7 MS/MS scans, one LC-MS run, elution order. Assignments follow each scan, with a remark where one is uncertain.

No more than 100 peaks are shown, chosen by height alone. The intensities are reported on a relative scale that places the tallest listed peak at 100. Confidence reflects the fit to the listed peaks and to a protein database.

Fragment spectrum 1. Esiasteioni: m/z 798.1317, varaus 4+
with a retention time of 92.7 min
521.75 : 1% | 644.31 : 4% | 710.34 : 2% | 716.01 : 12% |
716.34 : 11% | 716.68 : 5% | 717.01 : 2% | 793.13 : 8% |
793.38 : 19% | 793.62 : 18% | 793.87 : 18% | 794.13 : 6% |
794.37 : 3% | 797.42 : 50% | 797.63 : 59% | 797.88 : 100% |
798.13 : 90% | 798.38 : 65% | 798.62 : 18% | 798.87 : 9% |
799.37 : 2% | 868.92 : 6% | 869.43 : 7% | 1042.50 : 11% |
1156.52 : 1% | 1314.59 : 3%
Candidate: SRGEGHRDIC[+57.0215]LIPSSAHGTNPATAHMAGMR at M+2
Chance of being right: 60%
Alternatives: other (prob. 40%)
Neutral mass: 3188.498 Da (M+2 peak)
Explained peaks: y10++ (521.75) | b18+++ (644.31) | b20+++ (716.01) | b20+++ M+1 (716.34) | b20+++ M+2 (716.68) | b20+++ M+3 (717.01) | p-H2O++++ (793.13) | p-NH3++++ (793.38) | p-NH3++++ M+1 (793.62) | p-NH3++++ M+2 (793.87) | p-NH3++++ M+3 (794.13) | p++++ (797.63) | p++++ M+1 (797.88) | p++++ M+2 (798.13) | p++++ M+3 (798.38) | b16++ (868.92) | y10 (1042.50) | y11 (1156.52) | y13 (1314.59)

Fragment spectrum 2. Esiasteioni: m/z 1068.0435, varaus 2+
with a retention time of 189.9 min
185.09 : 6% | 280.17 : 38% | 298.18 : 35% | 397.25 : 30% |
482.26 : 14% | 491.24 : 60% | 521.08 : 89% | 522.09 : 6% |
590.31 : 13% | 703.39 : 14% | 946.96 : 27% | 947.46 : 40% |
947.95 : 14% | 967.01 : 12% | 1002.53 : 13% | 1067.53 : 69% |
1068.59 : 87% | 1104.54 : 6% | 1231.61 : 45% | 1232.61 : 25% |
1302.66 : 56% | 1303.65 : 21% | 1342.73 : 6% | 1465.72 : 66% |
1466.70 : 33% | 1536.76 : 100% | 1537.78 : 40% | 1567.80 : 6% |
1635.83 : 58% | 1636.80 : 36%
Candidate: TTPSIVAYANDGEILVGQ[+0.9840]SAK
Chance of being right: 90%
Intensity explained: 57% | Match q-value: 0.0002 | Neutral mass: 2134.072 Da
Explained peaks: b2-H2O (185.09) | internal-PSI-H2O (280.17) | internal-PSI (298.18) | internal-PSIV (397.25) | b5-H2O (482.26) | y5 (491.24) | y6 (590.31) | y7 (703.39) | y19++ (967.01) | y10 (1002.53) | y12 (1231.61) | y12 M+1 (1232.61) | y13 (1302.66) | y13 M+1 (1303.65) | y14 (1465.72) | y15 (1536.76) | y16 (1635.83)

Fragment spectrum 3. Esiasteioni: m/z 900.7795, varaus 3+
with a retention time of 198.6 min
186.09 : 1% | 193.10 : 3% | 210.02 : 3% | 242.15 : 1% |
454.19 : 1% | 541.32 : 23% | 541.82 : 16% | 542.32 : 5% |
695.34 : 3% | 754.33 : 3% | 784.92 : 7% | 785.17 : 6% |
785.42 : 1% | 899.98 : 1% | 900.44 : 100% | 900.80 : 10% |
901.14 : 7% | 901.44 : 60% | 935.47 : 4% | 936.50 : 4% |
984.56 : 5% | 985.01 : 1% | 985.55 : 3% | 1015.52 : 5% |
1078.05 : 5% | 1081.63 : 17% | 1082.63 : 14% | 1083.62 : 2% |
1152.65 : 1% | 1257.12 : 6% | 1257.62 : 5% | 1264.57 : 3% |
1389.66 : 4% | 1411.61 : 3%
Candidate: ANNGDAWVEAGGKEM[+15.9949]APPQISAEVLK at M+2
Chance of being right: 60%
Alternatives: other (prob. 40%)
Neutral mass: 2699.317 Da (M+2 peak)
Explained peaks: b2 (186.09) | internal-QI (242.15) | y10++ (541.32) | y10++ M+1 (541.82) | y10++ M+2 (542.32) | y9 (984.56) | y10 (1081.63) | y10 M+1 (1082.63) | y10 M+2 (1083.62) | y11 (1152.65) | y24++ (1257.12) | y24++ M+1 (1257.62)

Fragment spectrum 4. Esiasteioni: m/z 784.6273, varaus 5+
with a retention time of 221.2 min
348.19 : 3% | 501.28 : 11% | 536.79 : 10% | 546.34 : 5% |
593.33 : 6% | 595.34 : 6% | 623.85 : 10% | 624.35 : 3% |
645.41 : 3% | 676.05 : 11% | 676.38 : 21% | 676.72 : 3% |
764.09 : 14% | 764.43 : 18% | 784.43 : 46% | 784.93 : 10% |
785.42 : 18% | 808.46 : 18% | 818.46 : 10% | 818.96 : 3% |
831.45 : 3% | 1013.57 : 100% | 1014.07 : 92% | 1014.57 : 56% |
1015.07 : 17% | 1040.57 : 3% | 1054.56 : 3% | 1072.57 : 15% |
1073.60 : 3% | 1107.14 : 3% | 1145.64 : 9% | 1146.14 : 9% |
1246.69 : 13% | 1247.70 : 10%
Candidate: VFTVGGAQAVAALAYGTESVPQVDKIVGPGNIYVATAKR at M+1
Chance of being right: 60%
Alternatives: other (prob. 40%)
Neutral mass: 3918.100 Da (M+1 peak)
Explained peaks: b3 (348.19) | y5 (546.34) | y11++ (595.34) | y12++ (623.85) | y12++ M+1 (624.35) | y6 (645.41) | y19+++ (676.05) | y19+++ M+1 (676.38) | y19+++ M+2 (676.72) | p^5 (784.43) | y7 (808.46) | b9 (831.45) | y19++ (1013.57) | y19++ M+1 (1014.07) | y19++ M+2 (1014.57) | y19++ M+3 (1015.07) | b12-H2O (1054.56) | b12 (1072.57) | y12 (1246.69) | y12 M+1 (1247.70)

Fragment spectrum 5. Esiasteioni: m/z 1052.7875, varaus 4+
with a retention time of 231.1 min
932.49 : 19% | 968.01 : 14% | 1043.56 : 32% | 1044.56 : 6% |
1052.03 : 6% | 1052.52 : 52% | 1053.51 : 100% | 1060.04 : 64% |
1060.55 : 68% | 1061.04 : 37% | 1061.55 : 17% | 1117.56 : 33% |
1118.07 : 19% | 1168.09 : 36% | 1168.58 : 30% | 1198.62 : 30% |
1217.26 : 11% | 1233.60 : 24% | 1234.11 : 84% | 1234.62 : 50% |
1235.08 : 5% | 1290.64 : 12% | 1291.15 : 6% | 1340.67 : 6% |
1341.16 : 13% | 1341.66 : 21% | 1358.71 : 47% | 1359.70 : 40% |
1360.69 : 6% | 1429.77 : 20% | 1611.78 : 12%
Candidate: EEGFRVILVNSNPATIMTDPAMADATYIEPIKWQSVAK at M+2
Chance of being right: 60%
Alternatives: other (prob. 40%)
Neutral mass: 4207.121 Da (M+2 peak)
Explained peaks: y19++ (1060.04) | y19++ M+1 (1060.55) | y20++ (1117.56) | y20++ M+1 (1118.07) | y21++ (1168.09) | y21++ M+1 (1168.58) | y22++ (1233.60) | y22++ M+1 (1234.11) | y22++ M+2 (1234.62) | y24++ (1340.67) | y24++ M+1 (1341.16) | y24++ M+2 (1341.66) | b12 (1358.71)

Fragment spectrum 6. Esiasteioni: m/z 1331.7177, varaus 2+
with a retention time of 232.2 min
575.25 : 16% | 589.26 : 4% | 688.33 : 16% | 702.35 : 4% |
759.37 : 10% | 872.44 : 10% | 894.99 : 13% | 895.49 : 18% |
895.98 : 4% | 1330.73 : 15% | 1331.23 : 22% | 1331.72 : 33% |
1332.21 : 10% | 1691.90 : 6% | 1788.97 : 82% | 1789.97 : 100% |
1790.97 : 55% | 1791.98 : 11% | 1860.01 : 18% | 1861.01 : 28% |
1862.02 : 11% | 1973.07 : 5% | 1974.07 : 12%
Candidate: AVGDTMIIAPPLVISHAEIDELVEK at M+2
Chance of being right: 30%
Alternatives: AVGDTMIIAPPLVITHAEVDELVEK at M+2 (prob. 30%); other (prob. 40%)
The fragments do not clearly separate these candidates.
Neutral mass: 2661.421 Da (M+2 peak)
Explained peaks (first sequence): b6 (575.25) | b7 (688.33) | b9 (872.44) | y16++ (894.99) | y16++ M+1 (895.49) | y15 (1691.90) | y16 (1788.97) | y16 M+1 (1789.97) | y16 M+2 (1790.97) | y16 M+3 (1791.98) | y17 (1860.01) | y17 M+1 (1861.01) | y17 M+2 (1862.02) | y18 (1973.07) | y18 M+1 (1974.07)

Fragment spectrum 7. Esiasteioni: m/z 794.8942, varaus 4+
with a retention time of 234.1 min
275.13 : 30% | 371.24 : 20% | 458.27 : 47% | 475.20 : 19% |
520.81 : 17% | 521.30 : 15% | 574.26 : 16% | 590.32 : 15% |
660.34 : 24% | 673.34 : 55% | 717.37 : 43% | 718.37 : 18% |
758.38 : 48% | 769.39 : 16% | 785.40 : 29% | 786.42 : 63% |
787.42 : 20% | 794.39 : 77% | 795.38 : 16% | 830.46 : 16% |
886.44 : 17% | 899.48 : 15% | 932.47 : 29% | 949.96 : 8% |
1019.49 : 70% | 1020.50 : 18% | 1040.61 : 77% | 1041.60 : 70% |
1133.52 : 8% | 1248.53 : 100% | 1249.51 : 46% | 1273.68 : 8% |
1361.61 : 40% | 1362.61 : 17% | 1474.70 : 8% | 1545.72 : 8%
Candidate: TC[+57.0215]NVVVLLSGSGSNLQALIDSC[+57.0215]QGQDSPVR at M+2
Chance of being right: 85%
Alternatives: other (prob. 15%)
Intensity explained: 51% | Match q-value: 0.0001 | Neutral mass: 3175.548 Da (M+2 peak)
Explained peaks: y3 (371.24) | y4 (458.27) | b4 (475.20) | b5 (574.26) | b6 (673.34) | y7 (758.38) | b7-NH3 (769.39) | b7 (786.42) | b7 M+1 (787.42) | p++++ (794.39) | y8 (886.44) | y10 (1133.52) | y11 (1248.53) | y12 (1361.61) | y12 M+1 (1362.61) | y13 (1474.70) | y14 (1545.72)

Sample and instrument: Sampled organism(s): Pseudomonas putida KT2440. Enzyme: trypsin. Measurements were performed with LTQ Orbitrap XL as the instrument.